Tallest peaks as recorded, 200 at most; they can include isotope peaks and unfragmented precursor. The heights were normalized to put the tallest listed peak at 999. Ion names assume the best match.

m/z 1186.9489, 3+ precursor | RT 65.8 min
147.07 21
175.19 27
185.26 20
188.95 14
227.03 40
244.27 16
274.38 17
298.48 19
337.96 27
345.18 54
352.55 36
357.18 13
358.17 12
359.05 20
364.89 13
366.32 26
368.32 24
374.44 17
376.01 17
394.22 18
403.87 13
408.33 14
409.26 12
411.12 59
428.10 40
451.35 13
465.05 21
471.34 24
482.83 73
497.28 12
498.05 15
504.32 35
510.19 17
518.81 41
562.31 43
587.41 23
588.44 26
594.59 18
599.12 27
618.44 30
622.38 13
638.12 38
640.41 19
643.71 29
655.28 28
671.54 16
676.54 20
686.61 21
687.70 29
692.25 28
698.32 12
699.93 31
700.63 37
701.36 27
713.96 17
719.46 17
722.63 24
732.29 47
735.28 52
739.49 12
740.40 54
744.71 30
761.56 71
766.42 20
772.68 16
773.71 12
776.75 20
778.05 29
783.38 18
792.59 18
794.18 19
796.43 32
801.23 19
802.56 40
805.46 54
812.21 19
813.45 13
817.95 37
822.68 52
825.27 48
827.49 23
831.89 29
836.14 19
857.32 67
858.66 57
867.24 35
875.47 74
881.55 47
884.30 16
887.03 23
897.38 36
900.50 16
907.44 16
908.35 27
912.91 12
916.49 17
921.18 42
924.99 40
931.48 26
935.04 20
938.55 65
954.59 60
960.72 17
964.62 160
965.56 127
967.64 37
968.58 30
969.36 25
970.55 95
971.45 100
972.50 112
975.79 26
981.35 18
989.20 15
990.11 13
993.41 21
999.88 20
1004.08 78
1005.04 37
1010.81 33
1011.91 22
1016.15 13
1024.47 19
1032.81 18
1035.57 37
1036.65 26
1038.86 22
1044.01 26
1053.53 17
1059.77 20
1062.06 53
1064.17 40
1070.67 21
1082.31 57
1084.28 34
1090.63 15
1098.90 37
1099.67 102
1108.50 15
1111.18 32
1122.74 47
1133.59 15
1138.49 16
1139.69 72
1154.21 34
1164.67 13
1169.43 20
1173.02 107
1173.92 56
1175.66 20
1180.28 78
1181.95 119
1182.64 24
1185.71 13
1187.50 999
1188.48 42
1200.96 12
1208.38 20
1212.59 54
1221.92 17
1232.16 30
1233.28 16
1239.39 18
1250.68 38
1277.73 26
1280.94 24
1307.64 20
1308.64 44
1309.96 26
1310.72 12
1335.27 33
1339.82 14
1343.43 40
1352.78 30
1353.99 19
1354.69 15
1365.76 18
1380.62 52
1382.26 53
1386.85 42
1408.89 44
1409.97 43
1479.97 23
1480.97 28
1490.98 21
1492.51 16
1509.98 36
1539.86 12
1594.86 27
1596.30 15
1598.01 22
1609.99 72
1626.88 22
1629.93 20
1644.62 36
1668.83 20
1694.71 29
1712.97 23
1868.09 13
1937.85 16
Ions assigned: no ion series assigned
Possible peptides: no peptide assigned

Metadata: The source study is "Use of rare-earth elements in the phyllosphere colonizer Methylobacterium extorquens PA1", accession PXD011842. organism=Methylorubrum extorquens PA1. Recorded for this sample: strain: PA1; material: bacterial cells. The proteins had been digested by trypsin. Instrument = Orbitrap Fusion; fragmentation = HCD. Fragment masses are of low resolution, good to about 0.5 m/z.